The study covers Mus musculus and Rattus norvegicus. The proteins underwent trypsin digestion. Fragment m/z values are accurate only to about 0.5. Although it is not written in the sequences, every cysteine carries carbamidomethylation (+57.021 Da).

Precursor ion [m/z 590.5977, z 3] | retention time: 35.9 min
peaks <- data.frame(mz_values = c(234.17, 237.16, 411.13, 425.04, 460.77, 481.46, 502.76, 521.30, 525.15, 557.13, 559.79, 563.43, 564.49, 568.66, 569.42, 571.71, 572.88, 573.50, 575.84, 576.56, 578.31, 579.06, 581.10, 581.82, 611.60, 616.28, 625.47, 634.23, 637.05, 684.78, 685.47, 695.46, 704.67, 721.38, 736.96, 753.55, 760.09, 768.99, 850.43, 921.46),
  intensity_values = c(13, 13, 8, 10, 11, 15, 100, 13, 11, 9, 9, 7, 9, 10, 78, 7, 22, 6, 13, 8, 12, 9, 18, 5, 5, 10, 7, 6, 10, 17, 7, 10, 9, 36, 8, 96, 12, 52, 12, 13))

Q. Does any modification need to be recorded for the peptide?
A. Yes; oxidation on M4.

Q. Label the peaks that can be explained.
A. y13 3+ = 502.76, y13 2+ = 753.55, b13 2+ = 768.99, y7 = 721.38, y12 2+ = 684.78, y2 = 234.17, y5 = 521.30, a2 = 237.16, y9 = 921.46, y8 = 850.43, b7 2+ = 460.77, b8 2+ = 525.15, b10-H2O 2+ or y6-H2O = 616.28, b9 2+ = 568.66, b12-H2O 2+ = 695.46, b12 2+ = 704.67, y14 3+ = 557.13, b9-H2O 2+ = 559.79, b10 2+ = 625.47, y6 = 634.23, y11 2+ = 611.60

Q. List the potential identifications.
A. TYHM[+15.9949]YHAESISAESK
Confidence: 95%